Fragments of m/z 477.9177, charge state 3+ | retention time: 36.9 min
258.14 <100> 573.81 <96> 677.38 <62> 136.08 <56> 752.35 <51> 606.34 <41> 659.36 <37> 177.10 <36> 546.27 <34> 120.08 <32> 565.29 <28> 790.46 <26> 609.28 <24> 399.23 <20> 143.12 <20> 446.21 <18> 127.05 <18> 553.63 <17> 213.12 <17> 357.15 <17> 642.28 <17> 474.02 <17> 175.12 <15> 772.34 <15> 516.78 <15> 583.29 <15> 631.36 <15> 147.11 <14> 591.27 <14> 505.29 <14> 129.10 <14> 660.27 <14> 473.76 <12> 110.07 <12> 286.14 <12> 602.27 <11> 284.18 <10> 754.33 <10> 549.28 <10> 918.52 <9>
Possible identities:
- (+57.02)-DLNNQLATAMRK (prob. 0.40)
- D(+57.02)LNNQLATAMRK (prob. 0.30)
Observed mass: 1430.731 Da
Peak annotations, assuming the first: a2 = 258.14; y10²⁺ = 573.81; y6 = 677.38; y5 = 606.34; y10-NH3²⁺ = 565.29; y7 = 790.46; int(NNQ) = 357.15; b5 = 642.28; y9²⁺ = 516.78; y1 = 147.11; y4 = 505.29; y1-H2O = 129.10; b2 = 286.14; y8 = 918.52

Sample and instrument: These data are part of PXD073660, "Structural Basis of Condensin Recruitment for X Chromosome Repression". Species: Caenorhabditis elegans. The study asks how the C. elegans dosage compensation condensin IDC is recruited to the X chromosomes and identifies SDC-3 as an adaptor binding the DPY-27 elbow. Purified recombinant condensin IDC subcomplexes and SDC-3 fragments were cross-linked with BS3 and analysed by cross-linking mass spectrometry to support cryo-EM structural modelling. Protease: trypsin. Acquisition was done on Orbitrap Ascend.